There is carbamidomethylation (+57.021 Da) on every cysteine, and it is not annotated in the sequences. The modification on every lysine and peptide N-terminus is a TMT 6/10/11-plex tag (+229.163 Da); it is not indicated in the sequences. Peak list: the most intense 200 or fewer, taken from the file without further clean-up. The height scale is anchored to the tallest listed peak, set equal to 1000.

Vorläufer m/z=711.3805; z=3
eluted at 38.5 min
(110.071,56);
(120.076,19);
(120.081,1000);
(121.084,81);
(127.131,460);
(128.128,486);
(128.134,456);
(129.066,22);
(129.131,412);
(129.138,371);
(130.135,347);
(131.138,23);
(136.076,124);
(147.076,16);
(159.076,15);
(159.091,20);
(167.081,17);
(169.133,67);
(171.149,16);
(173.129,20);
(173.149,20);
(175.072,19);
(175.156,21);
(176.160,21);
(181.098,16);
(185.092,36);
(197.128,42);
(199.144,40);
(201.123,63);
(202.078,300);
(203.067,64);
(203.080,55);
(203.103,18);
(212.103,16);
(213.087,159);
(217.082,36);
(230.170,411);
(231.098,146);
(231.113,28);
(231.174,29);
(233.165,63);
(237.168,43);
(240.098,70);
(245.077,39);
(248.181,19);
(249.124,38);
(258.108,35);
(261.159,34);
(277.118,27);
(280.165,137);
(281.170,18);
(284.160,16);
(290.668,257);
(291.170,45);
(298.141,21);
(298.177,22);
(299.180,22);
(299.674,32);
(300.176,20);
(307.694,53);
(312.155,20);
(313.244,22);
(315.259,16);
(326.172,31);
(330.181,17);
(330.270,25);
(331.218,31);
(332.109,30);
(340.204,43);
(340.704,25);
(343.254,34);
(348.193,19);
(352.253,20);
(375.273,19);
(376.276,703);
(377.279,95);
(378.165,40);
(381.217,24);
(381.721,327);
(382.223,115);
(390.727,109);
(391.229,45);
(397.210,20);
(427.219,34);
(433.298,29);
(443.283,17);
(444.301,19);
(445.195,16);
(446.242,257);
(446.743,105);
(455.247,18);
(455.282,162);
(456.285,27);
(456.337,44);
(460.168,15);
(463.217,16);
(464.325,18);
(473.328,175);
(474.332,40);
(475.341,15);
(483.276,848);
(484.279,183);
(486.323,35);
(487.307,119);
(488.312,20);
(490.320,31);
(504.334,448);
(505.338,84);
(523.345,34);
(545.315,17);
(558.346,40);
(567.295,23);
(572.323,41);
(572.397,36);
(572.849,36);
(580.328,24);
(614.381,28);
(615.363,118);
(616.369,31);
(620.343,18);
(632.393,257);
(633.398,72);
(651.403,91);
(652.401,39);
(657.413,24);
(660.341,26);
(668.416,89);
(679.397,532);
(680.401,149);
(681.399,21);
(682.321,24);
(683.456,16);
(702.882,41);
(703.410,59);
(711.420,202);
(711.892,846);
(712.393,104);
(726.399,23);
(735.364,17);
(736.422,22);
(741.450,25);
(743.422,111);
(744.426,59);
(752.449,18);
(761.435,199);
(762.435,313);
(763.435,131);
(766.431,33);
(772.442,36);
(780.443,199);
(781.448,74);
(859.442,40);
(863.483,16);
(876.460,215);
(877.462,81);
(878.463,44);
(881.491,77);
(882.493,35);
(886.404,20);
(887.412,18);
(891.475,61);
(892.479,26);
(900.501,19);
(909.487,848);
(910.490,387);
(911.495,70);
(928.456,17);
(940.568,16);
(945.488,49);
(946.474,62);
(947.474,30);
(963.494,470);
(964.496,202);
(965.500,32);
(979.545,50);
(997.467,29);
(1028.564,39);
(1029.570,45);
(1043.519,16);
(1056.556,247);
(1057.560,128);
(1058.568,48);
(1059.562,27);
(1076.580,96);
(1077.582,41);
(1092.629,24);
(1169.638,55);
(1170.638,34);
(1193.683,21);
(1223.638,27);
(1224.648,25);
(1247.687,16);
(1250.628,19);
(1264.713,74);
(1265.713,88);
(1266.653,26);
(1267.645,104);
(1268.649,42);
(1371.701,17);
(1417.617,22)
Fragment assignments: 376.276 = y1, 504.334 = y2, 632.393 = y3, 761.435 = y4, 381.217 = y4++, 876.460 = y5, 963.494 = y6, 1076.580 = y7, 1223.638 = y8, 483.276 = b3, 580.328 = b4, 679.397 = b5, 780.443 = b6, 909.487 = b7, 1056.556 = b8, 1169.638 = b9, 1371.701 = b11, 486.323 = y2-H2O, 487.307 = y2-NH3, 614.381 = y3-H2O, 615.363 = y3-NH3, 743.422 = y4-H2O, 859.442 = y5-NH3, 945.488 = y6-H2O, 946.474 = y6-NH3, 762.435 = b6-H2O, 891.475 = b7-H2O, 455.282 = a3, 651.403 = a5, 752.449 = a6, 881.491 = a7, 1028.564 = a8, 169.133 = VP-CO internal, 173.129 = VT-CO internal, 175.072 = SD-CO internal, 197.128 = VP internal, 201.123 = VT internal, 203.067 = SD internal, 203.103 = TE-CO internal, 213.087 = TE-H2O internal, 217.082 = DE-CO internal, 231.098 = TE internal, 233.165 = FL-CO internal, 240.098 = EQ-H2O internal, 245.077 = DE internal, 249.124 = EF-CO internal, 258.108 = EQ internal, 261.159 = FL internal, 277.118 = EF internal, 280.165 = PVT-H2O internal, 298.177 = PVT internal, 330.181 = FLS-H2O internal, 332.109 = SDE internal, 348.193 = FLS internal, 378.165 = TEF internal, 427.219 = PVTE internal, 445.195 = LSDE internal, 460.168 = SDEQ internal, 463.217 = FLSD internal, 120.081 = imm F, 230.170 = cleaved tag, 127.131 = tag reporter, 128.128 = tag reporter, 128.134 = tag reporter, 129.131 = tag reporter, 129.138 = tag reporter, 130.135 = tag reporter, 131.138 = tag reporter, 121.084 = imm F M+1, 231.174 = cleaved tag M+1, 281.170 = PVT-H2O internal M+1, 377.279 = y1 M+1, 456.285 = a3 M+1, 484.279 = b3 M+1, 488.312 = y2-NH3 M+1, 505.338 = y2 M+1, 616.369 = y3-NH3 M+1, 633.398 = y3 M+1, 652.401 = a5 M+1, 680.401 = b5 M+1, 681.399 = b5 M+2, 744.426 = y4-H2O M+1, 763.435 = b6-H2O M+1, 781.448 = b6 M+1, 877.462 = y5 M+1, 878.463 = y5 M+2, 882.493 = a7 M+1, 892.479 = b7-H2O M+1, 910.490 = b7 M+1, 911.495 = b7 M+2, 947.474 = y6-NH3 M+1, 964.496 = y6 M+1, 965.500 = y6 M+2, 1029.570 = a8 M+1, 1057.560 = b8 M+1, 1058.568 = b8 M+2, 1059.562 = b8 M+3, 1077.582 = y7 M+1, 1170.638 = b9 M+1, 1224.648 = y8 M+1
Peptide call: N[-17.0265]GVPVTEFLSDEQQK
Estimated confidence: medium
Close rivals: none close

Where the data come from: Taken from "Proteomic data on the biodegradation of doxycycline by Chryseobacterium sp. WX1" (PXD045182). Taxonomy: Chryseobacterium sp. P567. The sample: strain: WX1; material: cells; time: 24 h; medium: doxycycline degradation medium. The peptides result from digestion with trypsin. Precursors were fragmented using HCD; instrument: Orbitrap Exploris 480.